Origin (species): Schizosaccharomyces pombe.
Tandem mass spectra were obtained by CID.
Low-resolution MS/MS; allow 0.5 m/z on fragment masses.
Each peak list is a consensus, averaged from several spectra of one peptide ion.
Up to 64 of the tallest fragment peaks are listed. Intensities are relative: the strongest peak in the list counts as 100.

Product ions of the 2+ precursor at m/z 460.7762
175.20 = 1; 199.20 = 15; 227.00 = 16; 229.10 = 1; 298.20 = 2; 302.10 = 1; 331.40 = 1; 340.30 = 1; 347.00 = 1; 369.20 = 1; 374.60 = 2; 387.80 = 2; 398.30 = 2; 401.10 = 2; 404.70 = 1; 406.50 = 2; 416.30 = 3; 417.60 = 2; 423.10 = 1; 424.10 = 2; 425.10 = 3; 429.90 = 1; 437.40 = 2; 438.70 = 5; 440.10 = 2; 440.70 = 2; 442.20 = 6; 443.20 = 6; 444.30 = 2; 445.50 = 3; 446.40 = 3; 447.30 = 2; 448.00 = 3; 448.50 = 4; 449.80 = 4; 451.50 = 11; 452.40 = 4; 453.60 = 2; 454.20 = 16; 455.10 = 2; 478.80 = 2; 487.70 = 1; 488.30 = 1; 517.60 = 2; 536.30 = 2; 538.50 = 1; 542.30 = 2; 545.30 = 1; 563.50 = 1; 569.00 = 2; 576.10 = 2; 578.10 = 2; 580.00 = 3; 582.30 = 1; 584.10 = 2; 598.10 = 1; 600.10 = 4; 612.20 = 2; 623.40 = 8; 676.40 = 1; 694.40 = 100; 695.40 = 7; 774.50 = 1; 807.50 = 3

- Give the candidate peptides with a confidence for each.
  LLASEFLK, firm

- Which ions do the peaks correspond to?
  y5+ 623.40, y6+ 694.40, y7+ 807.50, b2+ 227.00, a2+ 199.20, parent-H2O++ 451.50, y6+ 13C 695.40

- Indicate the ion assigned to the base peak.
  m/z 694.40: y6+, the last 6 residues (ASEFLK), charge 1+.

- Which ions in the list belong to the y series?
  y5, y6 and y7.